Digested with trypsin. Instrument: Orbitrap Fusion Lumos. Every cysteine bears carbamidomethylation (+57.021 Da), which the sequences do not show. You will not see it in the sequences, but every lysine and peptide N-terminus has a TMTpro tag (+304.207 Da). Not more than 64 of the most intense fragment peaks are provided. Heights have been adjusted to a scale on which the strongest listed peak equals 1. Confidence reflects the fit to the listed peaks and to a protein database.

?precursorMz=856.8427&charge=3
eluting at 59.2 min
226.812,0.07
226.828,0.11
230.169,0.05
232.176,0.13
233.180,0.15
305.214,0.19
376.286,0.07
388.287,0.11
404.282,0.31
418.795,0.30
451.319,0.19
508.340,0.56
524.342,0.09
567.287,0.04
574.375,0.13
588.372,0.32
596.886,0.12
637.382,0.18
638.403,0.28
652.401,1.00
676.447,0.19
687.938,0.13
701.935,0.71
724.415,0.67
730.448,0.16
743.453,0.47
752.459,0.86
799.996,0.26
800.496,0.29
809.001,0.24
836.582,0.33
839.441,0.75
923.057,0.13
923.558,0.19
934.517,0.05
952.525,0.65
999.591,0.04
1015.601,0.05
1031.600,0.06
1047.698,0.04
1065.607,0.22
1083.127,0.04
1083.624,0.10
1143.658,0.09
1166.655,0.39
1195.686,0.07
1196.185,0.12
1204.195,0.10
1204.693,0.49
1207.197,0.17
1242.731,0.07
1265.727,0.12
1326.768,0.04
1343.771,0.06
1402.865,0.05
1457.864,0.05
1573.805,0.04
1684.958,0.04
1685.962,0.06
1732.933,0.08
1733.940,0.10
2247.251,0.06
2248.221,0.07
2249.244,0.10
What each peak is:
451.319  y1
508.340  y2
637.382  y3
724.415  y4
839.441  y5
952.525  y6
1065.607  y7
1166.655  y8
1265.727  y9
1732.933  y13
1083.127  y14(2+)
404.282  b1
836.582  b2
418.795  b2(2+)
524.342  b4(2+)
588.372  b5(2+)
652.401  b6(2+)
1402.865  b7
701.935  b7(2+)
752.459  b8(2+)
809.001  b9(2+)
923.057  b11(2+)
934.517  y6-H2O
743.453  b8-H2O(2+)
799.996  b9-H2O(2+)
376.286  a1
567.287  int(PNQQV)
305.214  whole tag
800.496  b9-H2O(2+) 13C
923.558  b11(2+) 13C
1083.624  y14(2+) 13C
1733.940  y13 13C
Candidate: VKPNQQVTIIDSEGK
Confidence: 0.99
Mods: only the fixed ones
Elemental formula: C95[13C]21H197N23[15N]6O34
Monoisotopic mass: 2567.5104 Da
Mass error: -1.6 ppm
Explained intensity: 74%
Precursor neutral mass: 2567.506 Da